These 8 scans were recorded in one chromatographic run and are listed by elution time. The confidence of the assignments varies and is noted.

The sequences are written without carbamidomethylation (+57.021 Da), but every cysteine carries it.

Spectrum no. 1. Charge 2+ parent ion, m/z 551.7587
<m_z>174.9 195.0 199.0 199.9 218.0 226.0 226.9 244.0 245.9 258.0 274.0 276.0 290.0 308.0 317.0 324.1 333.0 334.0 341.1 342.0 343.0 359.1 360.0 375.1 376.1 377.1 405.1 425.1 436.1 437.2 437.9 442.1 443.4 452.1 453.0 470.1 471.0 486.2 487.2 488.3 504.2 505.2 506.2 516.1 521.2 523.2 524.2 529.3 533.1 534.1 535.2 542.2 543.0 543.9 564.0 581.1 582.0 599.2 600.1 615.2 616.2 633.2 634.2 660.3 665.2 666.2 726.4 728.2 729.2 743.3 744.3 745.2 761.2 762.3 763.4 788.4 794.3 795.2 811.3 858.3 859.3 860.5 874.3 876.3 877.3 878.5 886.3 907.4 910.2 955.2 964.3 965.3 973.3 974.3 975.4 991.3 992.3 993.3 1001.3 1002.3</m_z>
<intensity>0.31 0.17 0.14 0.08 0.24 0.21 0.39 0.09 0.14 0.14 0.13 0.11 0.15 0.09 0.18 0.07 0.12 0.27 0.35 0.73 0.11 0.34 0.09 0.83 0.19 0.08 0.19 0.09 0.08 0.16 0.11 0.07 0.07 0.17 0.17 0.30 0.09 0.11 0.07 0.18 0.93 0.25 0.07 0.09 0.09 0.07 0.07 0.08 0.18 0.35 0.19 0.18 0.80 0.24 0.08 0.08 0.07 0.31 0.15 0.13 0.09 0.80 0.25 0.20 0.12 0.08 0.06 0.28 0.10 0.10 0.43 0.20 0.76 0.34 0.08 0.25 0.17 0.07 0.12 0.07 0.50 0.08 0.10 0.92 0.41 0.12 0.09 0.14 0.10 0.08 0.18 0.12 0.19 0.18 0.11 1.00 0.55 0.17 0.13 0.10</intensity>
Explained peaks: nothing assigned
Proposed sequence: none found

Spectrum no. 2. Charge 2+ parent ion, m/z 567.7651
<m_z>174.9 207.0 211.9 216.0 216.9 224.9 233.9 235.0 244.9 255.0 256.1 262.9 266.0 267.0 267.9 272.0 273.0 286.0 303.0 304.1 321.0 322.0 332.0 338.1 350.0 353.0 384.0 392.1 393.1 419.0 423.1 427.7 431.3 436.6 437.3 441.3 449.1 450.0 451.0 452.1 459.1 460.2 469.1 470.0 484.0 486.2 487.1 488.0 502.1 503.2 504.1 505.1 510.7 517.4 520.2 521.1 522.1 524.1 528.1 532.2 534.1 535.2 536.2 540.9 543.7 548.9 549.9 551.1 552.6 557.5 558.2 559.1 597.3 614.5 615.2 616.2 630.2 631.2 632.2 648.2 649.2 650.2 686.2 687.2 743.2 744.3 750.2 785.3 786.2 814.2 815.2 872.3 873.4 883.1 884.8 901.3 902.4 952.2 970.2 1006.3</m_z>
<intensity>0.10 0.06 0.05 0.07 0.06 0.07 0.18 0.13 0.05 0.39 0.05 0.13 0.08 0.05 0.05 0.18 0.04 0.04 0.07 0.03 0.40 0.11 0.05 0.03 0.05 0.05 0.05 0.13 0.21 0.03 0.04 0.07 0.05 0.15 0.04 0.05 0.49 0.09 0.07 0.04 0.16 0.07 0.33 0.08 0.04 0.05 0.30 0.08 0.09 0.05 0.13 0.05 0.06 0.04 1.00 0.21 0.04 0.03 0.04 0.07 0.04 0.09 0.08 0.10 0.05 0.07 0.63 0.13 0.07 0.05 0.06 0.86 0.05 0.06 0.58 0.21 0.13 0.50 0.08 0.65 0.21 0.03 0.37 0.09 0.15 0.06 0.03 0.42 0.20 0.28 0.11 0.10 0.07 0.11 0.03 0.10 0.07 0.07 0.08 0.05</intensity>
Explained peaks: 233.9 (y2); 244.9 (b2-H2O); 262.9 (b2); 321.0 (y3); 332.0 (b3-H2O); 350.0 (b3); 392.1 (y4); 393.1 (y8++); 436.6 (y9++); 449.1 (y5); 450.0 (y5 isotope); 459.1 (a4); 469.1 (b4-H2O); 470.0 (b4-H2O isotope); 487.1 (b4); 488.0 (b4 isotope); 502.1 (y6-H2O); 520.2 (y6); 521.1 (y6 isotope); 559.1 (precursor-H2O++); 615.2 (b5); 616.2 (b5 isotope); 630.2 (y7-H2O); 631.2 (y7-NH3); 632.2 (y7-NH3 isotope); 648.2 (y7); 649.2 (y7 isotope); 686.2 (b6); 687.2 (b6 isotope); 743.2 (b7); 744.3 (b7 isotope); 785.3 (y8); 786.2 (y8 isotope); 814.2 (b8); 815.2 (b8 isotope); 872.3 (y9); 901.3 (b9); 902.4 (b9 isotope); 970.2 (b10-H2O)
Proposed sequence: (+27.99)-SFSHQAGASSK, 90%

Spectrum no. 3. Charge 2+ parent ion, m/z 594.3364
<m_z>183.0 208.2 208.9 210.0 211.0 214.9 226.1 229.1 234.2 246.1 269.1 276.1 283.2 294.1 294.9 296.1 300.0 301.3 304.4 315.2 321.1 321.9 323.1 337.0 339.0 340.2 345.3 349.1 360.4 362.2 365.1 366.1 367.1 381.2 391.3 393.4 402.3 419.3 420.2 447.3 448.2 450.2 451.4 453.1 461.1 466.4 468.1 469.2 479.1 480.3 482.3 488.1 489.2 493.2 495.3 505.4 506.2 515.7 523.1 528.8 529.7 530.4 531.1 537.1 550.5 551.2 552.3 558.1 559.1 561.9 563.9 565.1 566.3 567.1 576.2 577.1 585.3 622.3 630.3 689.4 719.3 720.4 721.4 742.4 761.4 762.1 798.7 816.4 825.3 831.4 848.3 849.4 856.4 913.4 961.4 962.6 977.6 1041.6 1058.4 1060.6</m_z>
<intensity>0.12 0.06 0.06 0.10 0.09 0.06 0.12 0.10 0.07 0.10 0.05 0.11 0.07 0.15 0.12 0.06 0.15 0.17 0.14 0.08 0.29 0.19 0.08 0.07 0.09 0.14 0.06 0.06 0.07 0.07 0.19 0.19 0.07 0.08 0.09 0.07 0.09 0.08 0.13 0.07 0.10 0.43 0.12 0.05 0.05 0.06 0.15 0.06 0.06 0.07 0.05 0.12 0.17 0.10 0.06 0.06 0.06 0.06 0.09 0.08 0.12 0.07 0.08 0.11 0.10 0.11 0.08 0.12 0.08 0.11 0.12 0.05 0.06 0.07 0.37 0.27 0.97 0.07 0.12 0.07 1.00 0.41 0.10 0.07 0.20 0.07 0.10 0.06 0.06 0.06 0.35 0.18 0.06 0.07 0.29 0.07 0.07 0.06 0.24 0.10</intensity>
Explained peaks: 208.2 (b2-H2O); 208.9 (b2-NH3); 226.1 (b2); 321.1 (b3-H2O); 339.0 (b3); 450.2 (b4-H2O); 451.4 (b4-H2O isotope); 468.1 (b4); 469.2 (b4 isotope); 523.1 (y4); 529.7 (y9++); 622.3 (y5); 719.3 (y6); 720.4 (y6 isotope); 848.3 (y7); 849.4 (y7 isotope); 961.4 (y8); 1058.4 (y9)
Proposed sequence: KPIEPVYANR picked at isotope +1, 99%

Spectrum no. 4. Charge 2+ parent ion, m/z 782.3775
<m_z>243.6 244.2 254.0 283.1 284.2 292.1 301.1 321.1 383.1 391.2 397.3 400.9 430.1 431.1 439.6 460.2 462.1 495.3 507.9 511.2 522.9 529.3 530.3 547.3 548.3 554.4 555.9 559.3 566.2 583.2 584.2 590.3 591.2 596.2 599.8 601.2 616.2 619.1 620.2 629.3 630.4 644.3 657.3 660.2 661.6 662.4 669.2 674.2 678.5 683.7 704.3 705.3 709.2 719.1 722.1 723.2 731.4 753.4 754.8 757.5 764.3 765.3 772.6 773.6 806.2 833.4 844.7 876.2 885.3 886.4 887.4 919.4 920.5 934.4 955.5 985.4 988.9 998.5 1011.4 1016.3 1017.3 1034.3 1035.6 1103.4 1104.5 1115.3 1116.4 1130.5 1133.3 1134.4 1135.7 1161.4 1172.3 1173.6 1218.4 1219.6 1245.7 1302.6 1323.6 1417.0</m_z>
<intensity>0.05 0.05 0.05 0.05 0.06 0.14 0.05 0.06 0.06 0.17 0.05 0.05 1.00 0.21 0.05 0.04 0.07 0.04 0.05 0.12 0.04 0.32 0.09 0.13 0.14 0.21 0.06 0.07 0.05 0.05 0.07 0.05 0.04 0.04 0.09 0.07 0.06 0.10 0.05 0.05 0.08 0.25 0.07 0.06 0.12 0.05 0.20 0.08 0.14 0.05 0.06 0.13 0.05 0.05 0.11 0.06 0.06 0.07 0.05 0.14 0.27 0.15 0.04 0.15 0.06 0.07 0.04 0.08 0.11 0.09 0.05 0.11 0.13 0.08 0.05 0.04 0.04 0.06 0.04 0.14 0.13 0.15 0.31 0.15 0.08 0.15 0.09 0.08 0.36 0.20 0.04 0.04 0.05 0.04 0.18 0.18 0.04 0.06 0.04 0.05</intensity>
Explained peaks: 430.1 (y4); 431.1 (y4 isotope); 511.2 (y5-H2O); 529.3 (y5); 530.3 (y5 isotope); 547.3 (b5); 644.3 (y6); 660.2 (b6-H2O); 757.5 (y7); 806.2 (b8); 885.3 (y9); 919.4 (b9); 998.5 (y10-H2O); 1016.3 (y10 or b10-H2O); 1034.3 (b10); 1103.4 (y11); 1104.5 (y11 isotope); 1115.3 (b11-H2O); 1133.3 (b11); 1134.4 (b11 isotope); 1218.4 (y12)
Proposed sequence: SEKDSMGAIDVPADK picked at isotope +1, 99%

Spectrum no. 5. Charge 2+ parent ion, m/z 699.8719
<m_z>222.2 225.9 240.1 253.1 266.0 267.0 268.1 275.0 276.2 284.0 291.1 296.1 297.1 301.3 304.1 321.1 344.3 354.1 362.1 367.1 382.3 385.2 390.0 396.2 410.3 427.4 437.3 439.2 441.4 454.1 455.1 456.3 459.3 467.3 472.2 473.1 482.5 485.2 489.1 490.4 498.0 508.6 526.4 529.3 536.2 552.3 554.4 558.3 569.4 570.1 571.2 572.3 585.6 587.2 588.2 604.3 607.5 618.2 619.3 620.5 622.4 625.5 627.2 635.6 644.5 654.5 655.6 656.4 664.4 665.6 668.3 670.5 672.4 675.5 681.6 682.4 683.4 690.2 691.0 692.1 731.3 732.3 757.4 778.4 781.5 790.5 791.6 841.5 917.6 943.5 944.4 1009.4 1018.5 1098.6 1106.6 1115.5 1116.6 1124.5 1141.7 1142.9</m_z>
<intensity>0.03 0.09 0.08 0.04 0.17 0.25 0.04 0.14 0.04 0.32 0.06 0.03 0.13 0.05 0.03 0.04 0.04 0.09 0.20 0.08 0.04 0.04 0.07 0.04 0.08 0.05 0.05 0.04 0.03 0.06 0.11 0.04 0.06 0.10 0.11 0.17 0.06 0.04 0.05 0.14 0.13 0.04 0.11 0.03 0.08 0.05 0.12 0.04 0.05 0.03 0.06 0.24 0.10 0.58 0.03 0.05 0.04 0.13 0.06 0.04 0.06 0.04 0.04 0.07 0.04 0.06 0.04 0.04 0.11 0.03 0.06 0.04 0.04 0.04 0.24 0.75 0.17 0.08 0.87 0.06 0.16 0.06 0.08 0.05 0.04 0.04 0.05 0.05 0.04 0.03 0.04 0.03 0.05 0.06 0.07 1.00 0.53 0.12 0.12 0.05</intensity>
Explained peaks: 266.0 (b2-H2O); 267.0 (b2-NH3); 275.0 (y3); 284.0 (b2); 390.0 (y4); 454.1 (a4); 472.2 (y5-NH3); 618.2 (y6); 619.3 (y6 isotope); 668.3 (b5); 691.0 (precursor-H2O++); 731.3 (y7); 732.3 (y7 isotope); 1009.4 (b8); 1106.6 (b9-H2O); 1115.5 (y10); 1116.6 (y10 isotope); 1124.5 (b9)
Proposed sequence: (+26.02)-EKPTWLEVDAGK, 80%

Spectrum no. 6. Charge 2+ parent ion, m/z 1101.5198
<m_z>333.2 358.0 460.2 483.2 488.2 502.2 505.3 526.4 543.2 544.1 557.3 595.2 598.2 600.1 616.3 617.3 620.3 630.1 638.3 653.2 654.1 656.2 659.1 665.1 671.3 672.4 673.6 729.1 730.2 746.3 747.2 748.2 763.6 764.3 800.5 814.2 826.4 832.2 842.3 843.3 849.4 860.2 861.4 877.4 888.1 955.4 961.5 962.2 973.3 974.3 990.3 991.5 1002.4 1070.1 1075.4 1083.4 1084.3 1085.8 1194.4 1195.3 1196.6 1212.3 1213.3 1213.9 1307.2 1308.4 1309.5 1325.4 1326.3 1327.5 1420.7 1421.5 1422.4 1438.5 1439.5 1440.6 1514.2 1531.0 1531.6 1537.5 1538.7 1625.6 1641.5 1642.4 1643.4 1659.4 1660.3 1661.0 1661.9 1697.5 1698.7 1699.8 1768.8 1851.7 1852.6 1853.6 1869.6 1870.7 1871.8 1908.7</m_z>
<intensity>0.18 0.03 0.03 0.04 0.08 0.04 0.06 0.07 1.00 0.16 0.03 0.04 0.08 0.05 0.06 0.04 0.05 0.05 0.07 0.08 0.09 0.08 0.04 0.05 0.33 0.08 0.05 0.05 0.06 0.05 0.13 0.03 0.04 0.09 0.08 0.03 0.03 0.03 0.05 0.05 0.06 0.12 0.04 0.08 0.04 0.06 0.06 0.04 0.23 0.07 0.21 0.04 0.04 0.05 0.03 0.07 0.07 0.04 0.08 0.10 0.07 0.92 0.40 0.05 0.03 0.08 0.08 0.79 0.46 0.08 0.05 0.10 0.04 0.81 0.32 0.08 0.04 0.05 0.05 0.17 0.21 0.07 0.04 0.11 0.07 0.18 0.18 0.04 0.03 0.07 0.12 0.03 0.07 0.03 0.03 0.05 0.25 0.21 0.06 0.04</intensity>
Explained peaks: 333.2 (y3); 488.2 (b5-NH3); 543.2 (y5); 544.1 (y5 isotope); 653.2 (y6-H2O); 654.1 (y6-NH3 or y12-H2O++); 665.1 (b6); 671.3 (y6); 672.4 (y6 isotope); 746.3 (b7-H2O); 747.2 (b7-NH3); 748.2 (b7-NH3 isotope); 764.3 (b7); 860.2 (b8-NH3); 877.4 (b8); 962.2 (a9); 973.3 (b9-NH3); 974.3 (b9-NH3 isotope); 990.3 (b9); 991.5 (b9 isotope); 1194.4 (y11-H2O); 1195.3 (y11-NH3); 1212.3 (y11); 1213.3 (y11 isotope); 1308.4 (y12-NH3); 1309.5 (y12-NH3 isotope); 1325.4 (y12); 1326.3 (y12 isotope); 1421.5 (y13-NH3); 1422.4 (y13-NH3 isotope); 1438.5 (y13); 1439.5 (y13 isotope); 1531.6 (b14); 1537.5 (y14); 1641.5 (b15-H2O); 1642.4 (b15-NH3); 1643.4 (b15-NH3 isotope); 1659.4 (b15); 1660.3 (b15 isotope); 1697.5 (y15); 1768.8 (y16); 1851.7 (b17-H2O); 1869.6 (b17); 1870.7 (b17 isotope); 1908.7 (b18-H2O)
Proposed sequence: FDGNACVLLN(-17.03)NNSEQPIGTR, 40% or FDGNACVLLNN(-17.03)NSEQPIGTR, 15% or FDGNACVLLNNN(-17.03)SEQPIGTR, 15%
The site of the modification is ambiguous.

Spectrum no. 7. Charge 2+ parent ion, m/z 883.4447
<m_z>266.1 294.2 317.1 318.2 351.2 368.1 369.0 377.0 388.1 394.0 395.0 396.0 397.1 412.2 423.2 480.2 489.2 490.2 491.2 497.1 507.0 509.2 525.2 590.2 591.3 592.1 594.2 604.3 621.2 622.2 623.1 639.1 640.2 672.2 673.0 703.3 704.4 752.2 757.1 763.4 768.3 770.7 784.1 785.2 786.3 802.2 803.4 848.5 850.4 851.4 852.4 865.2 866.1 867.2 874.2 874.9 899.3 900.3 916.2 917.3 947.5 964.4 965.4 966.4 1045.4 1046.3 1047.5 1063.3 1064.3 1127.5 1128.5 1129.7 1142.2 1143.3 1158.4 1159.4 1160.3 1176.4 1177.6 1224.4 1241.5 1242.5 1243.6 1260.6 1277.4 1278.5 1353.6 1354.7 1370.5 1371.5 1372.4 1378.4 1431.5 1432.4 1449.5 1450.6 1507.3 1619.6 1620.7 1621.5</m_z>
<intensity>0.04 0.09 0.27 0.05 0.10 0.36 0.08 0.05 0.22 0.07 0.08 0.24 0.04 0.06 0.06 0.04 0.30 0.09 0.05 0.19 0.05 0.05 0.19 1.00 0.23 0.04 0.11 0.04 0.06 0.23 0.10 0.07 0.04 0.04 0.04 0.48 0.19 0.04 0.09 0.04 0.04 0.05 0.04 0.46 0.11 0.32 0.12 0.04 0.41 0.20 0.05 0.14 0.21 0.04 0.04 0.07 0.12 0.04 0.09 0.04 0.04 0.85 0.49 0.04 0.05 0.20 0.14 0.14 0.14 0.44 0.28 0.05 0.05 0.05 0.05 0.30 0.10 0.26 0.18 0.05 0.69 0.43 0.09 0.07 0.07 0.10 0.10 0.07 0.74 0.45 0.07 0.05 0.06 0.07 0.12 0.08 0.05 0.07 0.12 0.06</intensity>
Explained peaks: 266.1 (b4-NH3); 317.1 (y3); 368.1 (a5); 388.1 (y4); 396.0 (b5); 397.1 (b5 isotope); 489.2 (y5); 490.2 (y5 isotope); 497.1 (a6); 507.0 (b6-H2O); 525.2 (b6); 590.2 (y6); 591.3 (y6 isotope); 622.2 (b7-NH3); 623.1 (b7-NH3 isotope); 639.1 (b7); 703.3 (y7); 704.4 (y7 isotope); 784.1 (b8-H2O); 785.2 (b8-NH3); 786.3 (b8-NH3 isotope); 802.2 (b8); 803.4 (b8 isotope); 850.4 (y8); 851.4 (y8 isotope); 899.3 (b9-NH3); 900.3 (b9-NH3 isotope); 916.2 (b9); 917.3 (b9 isotope); 964.4 (y9); 965.4 (y9 isotope); 1045.4 (b10-H2O); 1046.3 (b10-NH3); 1063.3 (b10); 1127.5 (y10); 1128.5 (y10 isotope); 1158.4 (b11-H2O); 1159.4 (b11-NH3); 1160.3 (b11-NH3 isotope); 1176.4 (b11); 1241.5 (y11); 1242.5 (y11 isotope); 1277.4 (b12); 1353.6 (y12-NH3); 1354.7 (y12-NH3 isotope); 1370.5 (y12); 1371.5 (y12 isotope); 1378.4 (b13); 1431.5 (b14-H2O); 1449.5 (b14); 1450.6 (b14 isotope); 1619.6 (b16)
Proposed sequence: N(-17.03)GAGIENYNFITTAGLK, 70%

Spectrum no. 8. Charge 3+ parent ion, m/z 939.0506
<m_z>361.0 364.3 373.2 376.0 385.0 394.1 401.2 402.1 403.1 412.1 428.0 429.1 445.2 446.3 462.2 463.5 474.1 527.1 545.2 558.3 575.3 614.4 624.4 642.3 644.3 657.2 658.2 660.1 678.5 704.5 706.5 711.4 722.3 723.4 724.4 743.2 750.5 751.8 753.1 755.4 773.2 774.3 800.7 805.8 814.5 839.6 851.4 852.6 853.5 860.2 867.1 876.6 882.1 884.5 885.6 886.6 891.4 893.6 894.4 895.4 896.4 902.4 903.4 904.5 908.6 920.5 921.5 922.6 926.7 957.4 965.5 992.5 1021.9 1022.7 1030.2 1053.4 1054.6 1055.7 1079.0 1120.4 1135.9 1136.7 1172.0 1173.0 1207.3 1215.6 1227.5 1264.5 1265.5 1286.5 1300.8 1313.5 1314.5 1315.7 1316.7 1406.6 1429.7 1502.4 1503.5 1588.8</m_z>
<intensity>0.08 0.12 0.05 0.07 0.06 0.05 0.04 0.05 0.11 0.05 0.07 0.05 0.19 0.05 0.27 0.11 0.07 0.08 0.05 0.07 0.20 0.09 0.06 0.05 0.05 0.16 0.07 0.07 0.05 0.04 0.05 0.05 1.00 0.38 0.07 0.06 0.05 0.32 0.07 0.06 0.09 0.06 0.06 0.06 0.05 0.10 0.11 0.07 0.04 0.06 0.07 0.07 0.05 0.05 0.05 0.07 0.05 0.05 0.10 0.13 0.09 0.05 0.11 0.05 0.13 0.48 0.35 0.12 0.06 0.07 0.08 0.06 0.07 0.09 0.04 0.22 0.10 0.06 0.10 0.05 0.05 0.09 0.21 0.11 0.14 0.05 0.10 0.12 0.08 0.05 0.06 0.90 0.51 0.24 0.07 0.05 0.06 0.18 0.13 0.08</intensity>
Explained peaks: nothing assigned
Proposed sequence: unassigned

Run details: The sample material stems from Escherichia coli. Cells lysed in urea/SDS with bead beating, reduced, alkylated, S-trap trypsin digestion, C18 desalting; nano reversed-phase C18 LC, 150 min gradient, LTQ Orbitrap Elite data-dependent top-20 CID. The sample: material: cells. Proteins were proteolysed with trypsin. Fragmentation by CID; spectra measured on LTQ Orbitrap Elite. Fragments were measured at unit resolution, so match them within 0.5 m/z.